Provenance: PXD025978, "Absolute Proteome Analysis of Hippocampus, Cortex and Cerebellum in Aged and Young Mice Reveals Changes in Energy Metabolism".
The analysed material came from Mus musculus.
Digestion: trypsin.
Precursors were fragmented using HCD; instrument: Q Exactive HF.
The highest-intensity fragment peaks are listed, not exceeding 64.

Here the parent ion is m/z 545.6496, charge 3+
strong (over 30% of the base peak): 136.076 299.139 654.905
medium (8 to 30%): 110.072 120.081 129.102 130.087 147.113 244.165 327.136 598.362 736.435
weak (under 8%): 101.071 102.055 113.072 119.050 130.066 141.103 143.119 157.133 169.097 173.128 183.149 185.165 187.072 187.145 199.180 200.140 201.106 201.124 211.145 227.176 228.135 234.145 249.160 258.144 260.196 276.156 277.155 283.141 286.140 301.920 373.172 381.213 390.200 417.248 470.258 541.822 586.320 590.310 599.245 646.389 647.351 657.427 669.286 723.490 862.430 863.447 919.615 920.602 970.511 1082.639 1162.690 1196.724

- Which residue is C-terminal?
  Lysine (K).

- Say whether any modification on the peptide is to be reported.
  No, nothing to report.

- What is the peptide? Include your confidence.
  * YYLLNIRLPVNEK (0.99)

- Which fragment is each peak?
  102.06 -> E immonium; 129.10 -> y1-H2O; 130.09 -> y1-NH3; 136.08 -> Y immonium; 147.11 -> y1; 183.15 -> int LP-CO; 199.18 -> int LL-CO; 200.14 -> int LN-CO; 211.15 -> int LP; 227.18 -> int LL; 228.14 -> int LN; 249.16 -> int YL-CO; 258.14 -> y2-H2O; 276.16 -> y2; 277.16 -> int YL; 299.14 -> a2; 327.14 -> b2; 373.17 -> y3-NH3; 390.20 -> y3; 541.82 -> y9++; 586.32 -> y5; 598.36 -> y10++; 646.39 -> y11-NH3++; 654.91 -> y11++; 736.44 -> y12++; 1082.64 -> y9

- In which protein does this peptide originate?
  Protein wntless homolog (Wls, Q6DID7), residues 194 to 206.

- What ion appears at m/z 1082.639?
  m/z 1082.639 is identified as y9, representing the last 9 residues (NIRLPVNEK), charge 1+.

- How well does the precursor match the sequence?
  That is an error of +4.8 ppm, since the calculated m/z is 545.6470.

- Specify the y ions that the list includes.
  y1, y2, y3, y5, y9, y10, y11 and y12.